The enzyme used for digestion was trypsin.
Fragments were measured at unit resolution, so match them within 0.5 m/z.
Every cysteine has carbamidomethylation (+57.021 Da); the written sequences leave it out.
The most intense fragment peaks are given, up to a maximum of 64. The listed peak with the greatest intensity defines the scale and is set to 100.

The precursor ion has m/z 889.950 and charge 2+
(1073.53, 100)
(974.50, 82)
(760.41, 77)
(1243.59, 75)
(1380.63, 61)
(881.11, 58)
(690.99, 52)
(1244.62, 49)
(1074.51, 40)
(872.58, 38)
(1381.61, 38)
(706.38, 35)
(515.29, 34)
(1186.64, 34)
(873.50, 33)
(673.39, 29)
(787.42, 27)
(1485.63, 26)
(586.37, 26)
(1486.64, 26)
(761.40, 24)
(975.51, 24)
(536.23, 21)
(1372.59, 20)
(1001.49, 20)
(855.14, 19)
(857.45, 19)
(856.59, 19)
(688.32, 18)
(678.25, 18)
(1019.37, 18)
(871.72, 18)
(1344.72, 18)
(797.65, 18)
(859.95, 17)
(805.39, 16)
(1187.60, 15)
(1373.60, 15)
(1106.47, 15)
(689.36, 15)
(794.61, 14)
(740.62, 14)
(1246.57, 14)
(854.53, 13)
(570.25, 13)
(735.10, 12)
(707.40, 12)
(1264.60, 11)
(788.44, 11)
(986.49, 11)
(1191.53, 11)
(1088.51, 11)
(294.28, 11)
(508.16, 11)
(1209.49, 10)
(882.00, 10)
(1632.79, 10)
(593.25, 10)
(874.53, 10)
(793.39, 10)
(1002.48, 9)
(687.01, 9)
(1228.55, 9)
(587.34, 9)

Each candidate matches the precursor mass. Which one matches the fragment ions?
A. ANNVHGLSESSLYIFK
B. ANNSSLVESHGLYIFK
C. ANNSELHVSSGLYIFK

A, i.e. ANNVHGLSESSLYIFK.

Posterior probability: 90%
Assigned peaks: 294.28 is y2, 570.25 is y4, 857.45 is y7, 986.49 is y8, 1073.53 is y9, 1186.64 is y10, 1243.59 is y11, 1380.63 is y12, 690.99 is y12^2, 740.62 is y13^2, 797.65 is y14^2, 854.53 is y15^2, 536.23 is b5, 593.25 is b6, 706.38 is b7, 793.39 is b8, 1209.49 is b12, 1372.59 is b13, 687.01 is b13^2, 1485.63 is b14, 1632.79 is b15, 688.32 is b7-H2O, 1191.53 is b12-H2O, 508.16 is a5, 881.11 is p-H2O^2, 707.40 is b7 13C, 1074.51 is y9 13C, 1187.60 is y10 13C, 1244.62 is y11 13C, 1373.60 is b13 13C, 1381.61 is y12 13C, 1486.64 is b14 13C